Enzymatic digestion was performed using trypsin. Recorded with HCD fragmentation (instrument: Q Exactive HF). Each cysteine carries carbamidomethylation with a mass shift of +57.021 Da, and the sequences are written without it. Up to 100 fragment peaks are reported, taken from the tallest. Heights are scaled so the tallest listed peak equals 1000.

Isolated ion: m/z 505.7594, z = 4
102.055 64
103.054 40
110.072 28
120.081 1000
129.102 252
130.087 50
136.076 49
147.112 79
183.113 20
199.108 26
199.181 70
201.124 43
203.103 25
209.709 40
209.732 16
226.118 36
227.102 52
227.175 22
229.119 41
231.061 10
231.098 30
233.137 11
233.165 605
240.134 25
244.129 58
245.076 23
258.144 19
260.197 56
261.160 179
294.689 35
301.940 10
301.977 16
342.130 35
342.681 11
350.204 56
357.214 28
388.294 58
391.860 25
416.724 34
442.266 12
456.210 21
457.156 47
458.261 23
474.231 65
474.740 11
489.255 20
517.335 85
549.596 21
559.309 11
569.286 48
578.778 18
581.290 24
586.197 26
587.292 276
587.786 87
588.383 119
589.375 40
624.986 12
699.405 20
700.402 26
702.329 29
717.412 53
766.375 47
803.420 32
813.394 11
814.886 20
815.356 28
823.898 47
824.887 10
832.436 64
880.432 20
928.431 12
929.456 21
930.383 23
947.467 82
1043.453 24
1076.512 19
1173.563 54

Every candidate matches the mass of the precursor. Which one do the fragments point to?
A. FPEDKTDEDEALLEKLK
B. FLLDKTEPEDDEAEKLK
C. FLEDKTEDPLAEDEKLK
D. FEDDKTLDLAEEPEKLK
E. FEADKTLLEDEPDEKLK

Option B. Matched b and y ions per candidate: 5 for A, 20 for B, 10 for C, 5 for D and 5 for E.

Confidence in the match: 99%
Interpreted peaks:
- immonium E, 102.055
- immonium F, 120.081
- y1-H2O+, 129.102
- y1-NH3+, 130.087
- y1+, 147.112
- int. EP-CO, 199.108
- int. LL-CO, 199.181
- int. LD-CO, 201.124
- int. TE-CO, 203.103
- int. EP, 227.102
- int. LL, 227.175
- int. LD, 229.119
- int. DD, 231.061
- int. TE, 231.098
- a2+, 233.165
- int. EK-H2O, 240.134
- int. DK, 244.129
- int. ED, 245.076
- int. EK, 258.144
- y2+, 260.197
- b2+, 261.160
- y5++, 294.689
- int. PED, 342.130
- y6-H2O++, 350.204
- int. LDK, 357.214
- y3+, 388.294
- y10+++, 391.860
- y7++, 416.724
- int. AEKL, 442.266
- int. PEDD, 457.156
- int. LDKT, 458.261
- y4+, 517.335
- y14+++, 549.596
- y10-NH3++, 578.778
- int. PEDDE, 586.197
- y10++, 587.292
- y16+++, 624.986
- y6-H2O+, 699.405
- b6-H2O+, 700.402
- y12++, 702.329
- y6+, 717.412
- y13++, 766.375
- y14-H2O++, 814.886
- y14++, 823.898
- y7+, 832.436
- y15++, 880.432
- y8-H2O+, 929.456
- y8+, 947.467
- y9+, 1076.512
- y10+, 1173.563